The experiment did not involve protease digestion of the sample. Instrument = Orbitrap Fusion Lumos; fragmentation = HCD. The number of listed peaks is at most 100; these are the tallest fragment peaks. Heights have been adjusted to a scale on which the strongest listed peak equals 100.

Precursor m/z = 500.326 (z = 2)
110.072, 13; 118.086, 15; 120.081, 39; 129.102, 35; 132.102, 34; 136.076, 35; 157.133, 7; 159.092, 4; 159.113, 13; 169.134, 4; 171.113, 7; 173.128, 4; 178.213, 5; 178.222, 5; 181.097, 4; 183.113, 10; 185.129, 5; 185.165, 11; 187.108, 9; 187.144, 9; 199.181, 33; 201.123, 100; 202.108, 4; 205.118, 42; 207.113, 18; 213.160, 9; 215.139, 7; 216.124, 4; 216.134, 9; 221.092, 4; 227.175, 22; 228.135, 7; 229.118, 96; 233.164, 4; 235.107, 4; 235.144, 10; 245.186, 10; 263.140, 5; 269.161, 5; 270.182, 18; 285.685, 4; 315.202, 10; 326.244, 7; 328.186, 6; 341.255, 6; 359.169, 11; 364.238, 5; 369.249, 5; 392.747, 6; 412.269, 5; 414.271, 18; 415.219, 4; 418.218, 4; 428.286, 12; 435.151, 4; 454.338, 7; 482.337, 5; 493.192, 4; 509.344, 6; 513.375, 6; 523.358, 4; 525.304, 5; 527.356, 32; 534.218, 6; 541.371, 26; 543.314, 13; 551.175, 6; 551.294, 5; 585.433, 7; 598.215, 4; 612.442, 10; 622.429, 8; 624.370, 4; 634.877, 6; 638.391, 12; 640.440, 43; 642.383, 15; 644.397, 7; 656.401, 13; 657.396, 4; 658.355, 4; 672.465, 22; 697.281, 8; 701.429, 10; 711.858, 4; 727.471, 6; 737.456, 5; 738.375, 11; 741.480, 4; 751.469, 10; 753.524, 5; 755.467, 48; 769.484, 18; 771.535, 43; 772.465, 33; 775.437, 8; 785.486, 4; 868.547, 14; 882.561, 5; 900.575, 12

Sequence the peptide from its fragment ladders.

The precursor m/z of 500.326 at charge 2+ translates to a neutral mass of 998.637 Da.

y ions: C-terminus first, starting mass water plus a proton (19.018):
y1 132.102: +113.084 = L/I
y2 245.186: +113.084 = L/I
y? 585.433: +340.247 = an unassigned stretch
y? 672.465: +87.032 = S
y? 771.535: +99.070 = V
y? 900.575: +129.040 = E
MH+ exceeds the last y ion by 99.07, corresponding to V

b series, read from the N-terminus, starting from a proton (1.007):
b2 229.118: +228.111 = a gap that fits D + L/I, or E + V, or M + P (order open)
b3 328.186: +99.068 = V
b4 415.219: +87.033 = S
b5 543.314: +128.095 = K
b6 642.383: +99.069 = V
b7 755.467: +113.084 = L/I
b8 868.547: +113.080 = L/I
From the final b ion to the whole peptide (MH+ minus water): 113.09 = L/I

The matching peptide is VEVSKVLIL; 998.638 Da is its calculated mass. Telling L from I takes more than these masses.

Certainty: secure, 99%
Peak labels: 132.102 is y_1; 245.186 is y_2; 585.433 is y_5; 672.465 is y_6; 771.535 is y_7; 900.575 is y_8; 229.118 is b_2; 328.186 is b_3; 415.219 is b_4; 543.314 is b_5; 642.383 is b_6; 755.467 is b_7; 868.547 is b_8; 227.175 is y_2-H2O; 753.524 is y_7-H2O; 882.561 is y_8-H2O; 525.304 is b_5-H2O; 624.370 is b_6-H2O; 737.456 is b_7-H2O; 201.123 is a_2; 727.471 is a_7; 315.202 is VSK internal; 326.244 is VLI internal; 341.255 is KVL internal; 414.271 is VSKV internal; 428.286 is SKVL internal; 454.338 is KVLI internal